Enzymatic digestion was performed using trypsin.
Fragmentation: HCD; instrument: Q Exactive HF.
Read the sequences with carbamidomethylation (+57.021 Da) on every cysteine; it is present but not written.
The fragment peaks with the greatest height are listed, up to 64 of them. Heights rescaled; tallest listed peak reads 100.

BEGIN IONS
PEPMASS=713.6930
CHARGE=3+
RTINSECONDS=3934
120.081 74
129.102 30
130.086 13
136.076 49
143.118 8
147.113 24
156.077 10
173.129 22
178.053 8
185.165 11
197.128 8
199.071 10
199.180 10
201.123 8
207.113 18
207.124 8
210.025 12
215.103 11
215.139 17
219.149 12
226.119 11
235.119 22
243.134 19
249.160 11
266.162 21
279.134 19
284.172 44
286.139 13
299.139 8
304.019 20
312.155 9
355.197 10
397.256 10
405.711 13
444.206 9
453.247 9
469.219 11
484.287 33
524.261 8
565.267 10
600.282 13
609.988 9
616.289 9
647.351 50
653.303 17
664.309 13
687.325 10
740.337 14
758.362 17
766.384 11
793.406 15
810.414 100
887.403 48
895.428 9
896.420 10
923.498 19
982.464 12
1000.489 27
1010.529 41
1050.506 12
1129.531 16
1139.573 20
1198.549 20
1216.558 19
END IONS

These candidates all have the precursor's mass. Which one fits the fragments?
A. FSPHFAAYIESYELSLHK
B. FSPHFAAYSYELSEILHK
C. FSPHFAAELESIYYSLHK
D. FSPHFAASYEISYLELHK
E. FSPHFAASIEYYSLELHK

C, which is FSPHFAAELESIYYSLHK. Matched b and y ions by option: 8 for A, 7 for B, 20 for C, 7 for D and 7 for E.

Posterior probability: 0.99
What each peak is: 810.414 y6+, 120.081 imm(F), 647.351 y5+, 136.076 imm(Y), 887.403 b8+, 284.172 y2+, 1010.529 y8+, 484.287 y4+, 129.102 y1-H2O+, 1000.489 b9+, 147.113 y1+, 235.119 internal PH, 173.129 internal SI-CO, 266.162 y2-H2O+, 1198.549 b11-H2O+, 1139.573 y9+, 923.498 y7+, 243.134 internal EL, 1216.558 b11+, 207.113 a2+, 758.362 b7+, 215.139 internal EL-CO, 653.303 internal PHFAAE, 1129.531 b10+, 405.711 y6++, 130.086 y1-NH3+, 469.219 b4+, 687.325 b6+, 565.267 b10++, 397.256 y3+, 444.206 b8++, 616.289 b5+, 453.247 y7-H2O++, 201.123 internal SI, 207.124 internal PH-CO, 524.261 internal PHFAA